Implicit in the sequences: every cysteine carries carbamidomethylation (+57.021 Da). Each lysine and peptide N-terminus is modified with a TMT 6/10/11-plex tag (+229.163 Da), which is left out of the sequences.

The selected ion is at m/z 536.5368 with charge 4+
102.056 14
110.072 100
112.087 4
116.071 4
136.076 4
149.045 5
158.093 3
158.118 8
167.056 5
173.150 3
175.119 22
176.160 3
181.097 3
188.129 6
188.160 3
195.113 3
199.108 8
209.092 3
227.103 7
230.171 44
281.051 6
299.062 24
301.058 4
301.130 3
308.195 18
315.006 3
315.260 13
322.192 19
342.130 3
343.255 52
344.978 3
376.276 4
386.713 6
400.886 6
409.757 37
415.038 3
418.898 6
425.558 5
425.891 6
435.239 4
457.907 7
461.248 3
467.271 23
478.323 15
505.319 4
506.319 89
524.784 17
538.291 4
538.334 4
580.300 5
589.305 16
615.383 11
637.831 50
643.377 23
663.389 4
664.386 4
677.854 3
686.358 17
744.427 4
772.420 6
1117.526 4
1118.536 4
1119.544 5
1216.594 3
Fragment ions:
- y1, 175.119
- y4, 461.248
- y5^2, 409.757
- y6^2, 467.271
- y7^2, 524.784
- y8^2, 589.305
- y9^2, 637.831
- y9^3, 425.558
- y10^2, 686.358
- y10^3, 457.907
- b1, 343.255
- b2, 506.319
- b3, 643.377
- b3^2, 322.192
- b4, 772.420
- b4^2, 386.713
- b5^2, 435.239
- y1-NH3, 158.093
- y8-H2O^2, 580.300
- a1, 315.260
- a2, 478.323
- a3, 615.383
- a4, 744.427
- internal-PP, 195.113
- internal-EP-CO, 199.108
- internal-EP-H2O, 209.092
- internal-EP, 227.103
- internal-YH, 301.130
- internal-PED, 342.130
- immonium E, 102.056
- immonium H, 110.072
- immonium R-NH3, 112.087
- immonium Y, 136.076
- whole tag, 230.171
- y9^3 M+1, 425.891
Possible peptides:
1. LYHEPPEDDKASQR (0.99)
Mods: only the fixed ones; Chemical formula: C88[13C]8H149N23[15N]2O30; Calculated monoisotopic mass: 2142.1111 Da; Backbone bonds with an ion: 11 of 13; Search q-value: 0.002; Protein: Calsequestrin-1 (Casq1, O09165); Residues: 70-83; Species: Mus musculus; Termini: one end was not made by the enzyme; Order not shown by the fragments: A11-Q13

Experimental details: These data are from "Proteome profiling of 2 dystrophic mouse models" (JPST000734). The sample originates from Mus musculus. Conditions of this sample: strain: C57BL/6 background; material: tibialis anterior muscle; health: mixed: healthy and Duchenne muscular dystrophy models; time: 16 weeks of age; multiplexed genotypes: wild type, mdx, mdx52 (3 mice each); fraction: IEF fraction 72. Protease used: trypsin. Setup: Q Exactive, HCD.